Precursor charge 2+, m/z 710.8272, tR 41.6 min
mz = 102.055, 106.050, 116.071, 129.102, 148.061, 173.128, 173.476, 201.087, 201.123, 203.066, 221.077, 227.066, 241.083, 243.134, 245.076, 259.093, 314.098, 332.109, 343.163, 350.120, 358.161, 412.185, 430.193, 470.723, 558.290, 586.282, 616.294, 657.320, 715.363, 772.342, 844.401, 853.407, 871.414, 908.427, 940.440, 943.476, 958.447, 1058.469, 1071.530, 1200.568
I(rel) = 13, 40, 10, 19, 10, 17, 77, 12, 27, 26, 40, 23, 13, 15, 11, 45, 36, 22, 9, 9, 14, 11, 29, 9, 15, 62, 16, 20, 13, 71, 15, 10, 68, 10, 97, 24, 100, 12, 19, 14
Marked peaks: 106.050: y1 +S, 221.077: y2 +D, 350.120: y3 +E, 430.193: b4, 586.282: b6 +GV, 657.320: b7 +A, 772.342: b8 +D, 871.414: b9 +V, 958.447: b10 +S, 1071.530: b11 +I, 1200.568: b12 +E, 203.066: y2-H2O, 332.109: y3-H2O, 412.185: b4-H2O, 853.407: b9-H2O, 940.440: b10-H2O, 470.723: b10-H2O 2+, 558.290: a6, 173.128: SI-CO internal, 201.123: SI internal, 227.066: ED-H2O internal, 243.134: IE internal, 245.076: ED internal, 343.163: DGVA internal, 358.161: IED internal, 102.055: imm E
Sequence: ADKDGVADVSIEDS - 0.99
Elemental formula: C57H93N15O27 | Theoretical neutral mass: 1419.6365 Da | Matched intensity: 72% | Backbone bonds with an ion: 9 of 13 | From protein: Superoxide dismutase [Cu-Zn] (SOD1, P00441) | Taxon: Homo sapiens
Likely also present: GSEDKVVEVAEEE [z=2] - 148.061: y1, 616.294: b6, 715.363: b7, 844.401: b8, 943.476: b9

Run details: Source species: Homo sapiens. Recorded for this sample: material: B lymphoblastoid cells (EBV-transformed), HLA-DQ8 immunopurified peptides; extract: anti-HLA-DQ immunoaffinity, acid elution. Enzyme: none (no digestion step). Instrument for these spectra: Orbitrap Fusion.